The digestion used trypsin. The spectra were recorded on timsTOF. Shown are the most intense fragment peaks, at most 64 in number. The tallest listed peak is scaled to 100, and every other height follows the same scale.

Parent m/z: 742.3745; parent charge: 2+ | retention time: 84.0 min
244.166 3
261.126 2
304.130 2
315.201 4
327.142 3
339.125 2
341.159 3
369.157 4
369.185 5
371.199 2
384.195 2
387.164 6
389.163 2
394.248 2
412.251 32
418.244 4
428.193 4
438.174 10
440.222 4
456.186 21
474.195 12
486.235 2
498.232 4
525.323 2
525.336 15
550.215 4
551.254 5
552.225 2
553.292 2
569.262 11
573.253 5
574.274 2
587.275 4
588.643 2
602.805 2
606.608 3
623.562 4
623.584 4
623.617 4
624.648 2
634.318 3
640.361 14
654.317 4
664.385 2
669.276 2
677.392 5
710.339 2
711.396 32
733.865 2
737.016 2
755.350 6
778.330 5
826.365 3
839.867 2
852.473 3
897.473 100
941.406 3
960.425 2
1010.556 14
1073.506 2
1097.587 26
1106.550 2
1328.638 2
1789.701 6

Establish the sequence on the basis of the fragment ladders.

Precursor: m/z 742.3745; charge: 2+; neutral mass: 1482.734 Da.

We read the y series from the C-terminus, starting from water plus a proton (19.018):
y2 244.166: +225.148 = a gap that may be K + P (this step gives no order)
y3 315.201: +71.035 = A
y4 412.251: +97.050 = P
y5 525.336: +113.085 = L/I
y6 640.361: +115.025 = D
y7 711.396: +71.035 = A
y8 897.473: +186.077 = W
y9 1010.556: +113.083 = L/I
y10 1097.587: +87.031 = S
End of the y ladder to MH+: 386.15 = a stretch that the mass alone does not identify

b series, reading in from the N-terminus, initial value a proton (1.007):
b 387.164: +386.157 = a stretch that the mass alone does not identify
b 474.195: +87.031 = S
b 587.275: +113.080 = L/I

That gives <gap 386.157>SLWADLPA<gap 225.148>; these steps do not settle the rest. L stands for leucine or isoleucine, which have the same mass.

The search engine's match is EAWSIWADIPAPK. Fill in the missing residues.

- EAW: calculated 386.159, observed 386.157
- PK: calculated 225.148, observed 225.148
Total: 1482.751 Da calculated, 1482.734 Da from the precursor.

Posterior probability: 0.99
Identified fragments: 244.166: y2; 315.201: y3; 369.157: b3-H2O; 387.164: b3; 412.251: y4; 456.186: b4-H2O; 474.195: b4; 525.336: y5; 569.262: b5-H2O; 587.275: b5; 640.361: y6; 711.396: y7; 733.865: parent-NH3(2+); 755.350: b6-H2O; 897.473: y8; 941.406: b8-H2O; 1010.556: y9; 1097.587: y10